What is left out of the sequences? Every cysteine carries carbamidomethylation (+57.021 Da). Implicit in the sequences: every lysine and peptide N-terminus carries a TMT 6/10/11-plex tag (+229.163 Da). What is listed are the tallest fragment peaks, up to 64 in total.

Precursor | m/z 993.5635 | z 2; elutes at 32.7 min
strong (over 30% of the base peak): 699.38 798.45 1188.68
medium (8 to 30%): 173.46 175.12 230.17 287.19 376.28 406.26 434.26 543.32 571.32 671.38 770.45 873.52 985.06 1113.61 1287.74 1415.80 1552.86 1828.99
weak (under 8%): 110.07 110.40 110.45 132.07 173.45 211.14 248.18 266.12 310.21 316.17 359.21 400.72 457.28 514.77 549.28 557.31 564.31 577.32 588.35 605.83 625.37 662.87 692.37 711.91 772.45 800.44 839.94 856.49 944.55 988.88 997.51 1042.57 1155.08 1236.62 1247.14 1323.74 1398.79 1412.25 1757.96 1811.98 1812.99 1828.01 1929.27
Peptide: GFHQVPFAPIVFIER (very strong)
Mods: only the fixed ones; Chemical formula: C94[13C]4H145N22[15N]O21; Precursor error: +1.7 ppm; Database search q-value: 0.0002; From protein: Glutamine--tRNA ligase (QARS1, P47897); Protein positions: 602-616
Peak assignments: immonium H at 110.07, y1 at 175.12, internal-PI at 211.14, cleaved tag at 230.17, internal-HQ at 266.12, b1 at 287.19, internal-PIV at 310.21, internal-PFA at 316.17, a2 at 406.26, b2 at 434.26, internal-PIVF at 457.28, a3 at 543.32, b8++ at 557.31, y4 at 564.31, b3 at 571.32, b9++ at 605.83, internal-PFAPIV at 625.37, a4 at 671.38, b4 at 699.38, b11++ at 711.91, a5 at 770.45, b5 at 798.45, y7-NH3 at 856.49, y7 at 873.52, y8 at 944.55, parent-NH3++ at 985.06, b7 at 1042.57, b8 at 1113.61, y10 at 1188.68, y11 at 1287.74, b10 at 1323.74, y12 at 1415.80, y13 at 1552.86

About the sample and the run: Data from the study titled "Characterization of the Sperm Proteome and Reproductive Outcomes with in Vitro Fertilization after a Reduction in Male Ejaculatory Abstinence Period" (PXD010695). The sample originates from Homo sapiens. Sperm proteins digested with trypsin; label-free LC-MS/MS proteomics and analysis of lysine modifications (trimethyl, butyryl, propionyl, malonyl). The sample: material: sperm from semen; clinical group: normal. The proteins were cleaved with trypsin. These are HCD spectra acquired on Orbitrap Fusion.